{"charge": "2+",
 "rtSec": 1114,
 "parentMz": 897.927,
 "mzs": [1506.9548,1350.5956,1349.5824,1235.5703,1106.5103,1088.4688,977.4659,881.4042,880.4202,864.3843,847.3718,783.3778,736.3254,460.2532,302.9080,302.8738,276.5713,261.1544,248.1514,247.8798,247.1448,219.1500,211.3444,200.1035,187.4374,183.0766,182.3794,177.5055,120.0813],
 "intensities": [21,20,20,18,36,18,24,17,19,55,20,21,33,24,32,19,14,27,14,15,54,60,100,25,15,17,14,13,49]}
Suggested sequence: VFAQNEEIQEM[+15.9949]AQNK [0.99]
Monoisotopic mass: 1793.8254 Da
Explained intensity: 52%
Cleavages seen: 8 of 14
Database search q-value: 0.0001
Protein: Anterior gradient protein 3 (AGR3, Q8TD06)
Residues: 80-94
Observed mass: 1793.839 Da
Residues the ladder does not order: V1-F2, A3-Q4, N5-E6, E10-M11, A12-Q13, N14-K15
Labelled peaks:
- 261.1544: y2
- 460.2532: y4
- 736.3254: y6
- 864.3843: y7
- 977.4659: y8
- 1106.5103: y9
- 1349.5824: y11
- 247.1448: b2
- 219.1500: a2
- 200.1035: int AQ
- 120.0813: immonium F
- 1350.5956: y11 iso1

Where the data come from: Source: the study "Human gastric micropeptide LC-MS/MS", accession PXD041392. The material is from Homo sapiens. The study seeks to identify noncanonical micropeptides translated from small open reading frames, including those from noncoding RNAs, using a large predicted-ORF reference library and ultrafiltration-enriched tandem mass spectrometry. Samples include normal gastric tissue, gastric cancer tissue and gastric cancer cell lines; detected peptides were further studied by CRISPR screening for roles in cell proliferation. The proteins had been digested by trypsin. MS2 spectra: HCD, acquired on Orbitrap Fusion Lumos.